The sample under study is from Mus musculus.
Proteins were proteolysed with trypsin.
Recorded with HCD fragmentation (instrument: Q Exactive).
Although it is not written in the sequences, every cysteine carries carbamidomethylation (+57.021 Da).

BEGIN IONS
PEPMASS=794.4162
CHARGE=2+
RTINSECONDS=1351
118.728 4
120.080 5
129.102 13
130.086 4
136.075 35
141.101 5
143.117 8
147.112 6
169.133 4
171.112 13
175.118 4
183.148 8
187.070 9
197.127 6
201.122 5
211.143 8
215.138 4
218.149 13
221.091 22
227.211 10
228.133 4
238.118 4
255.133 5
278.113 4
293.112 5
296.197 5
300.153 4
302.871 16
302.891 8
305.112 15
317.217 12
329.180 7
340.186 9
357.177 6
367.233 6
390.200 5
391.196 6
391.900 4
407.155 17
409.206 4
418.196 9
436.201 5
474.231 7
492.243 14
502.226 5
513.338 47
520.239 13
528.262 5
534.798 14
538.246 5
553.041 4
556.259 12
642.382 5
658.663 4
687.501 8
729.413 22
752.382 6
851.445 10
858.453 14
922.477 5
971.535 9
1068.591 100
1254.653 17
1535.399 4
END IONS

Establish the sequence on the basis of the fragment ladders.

Precursor neutral mass is 1586.818 Da (m/z 794.4162, charge state 2+).

y fragments, read from the C-terminus, starting with one water and one proton (19.018):
y1 147.112: +128.094 = K
y2 218.149: +71.037 = A
y3 317.217: +99.068 = V
y5 513.338: +196.121 = tentatively P + V, order unknown
y6 642.382: +129.044 = E
y7 729.413: +87.031 = S
y8 858.453: +129.040 = E
y9 971.535: +113.082 = L/I
y10 1068.591: +97.056 = P
y(n) 1254.653: +186.062 = tentatively W, or A + D, or E + G, order unknown
From the last y ion to the whole peptide (MH+): 333.17 = a gap (residues unknown)

We read the b series from the N-terminus, starting from a proton (1.007):
b2 221.091: +220.084 = tentatively G + Y, order unknown
b4 391.196: +170.105 = tentatively A + V, or G + L/I, order unknown
b5 520.239: +129.043 = E

Joining the ladders at b 221.091 and y 1254.653: 113.09 = L/I
Joining the ladders at b 391.196 and y 1254.653: 57.02 = G

Putting the steps together: [220.084 Da]LGEPLESE[196.121 Da]VAK. This is not a full sequence. I and L are not distinguished.

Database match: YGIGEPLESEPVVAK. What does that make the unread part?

YG weighs 220.085, for the gap of 220.084.
PV weighs 196.121, for the gap of 196.121.
Whole peptide: calculated 1586.819 Da, measured 1586.818.

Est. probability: 99%
Peaks accounted for: 147.112 (y1), 218.149 (y2), 317.217 (y3), 513.338 (y5), 642.382 (y6), 729.413 (y7), 858.453 (y8), 971.535 (y9), 1068.591 (y10), 534.798 (y10^2+), 1254.653 (y12), 221.091 (b2), 391.196 (b4), 520.239 (b5), 129.102 (y1-H2O), 130.086 (y1-NH3), 201.122 (y2-NH3), 502.226 (b5-H2O), 492.243 (a5), 143.117 (int GI-CO), 169.133 (int PV-CO), 171.112 (int GI), 183.148 (int PL-CO), 187.070 (int GE), 197.127 (int PV), 211.143 (int PL), 228.133 (int GIG), 296.197 (int PVV), 300.153 (int IGE), 340.186 (int EPL), 357.177 (int GIGE), 367.233 (int PVVA), 556.259 (int PLESE), 136.075 (imm(Y))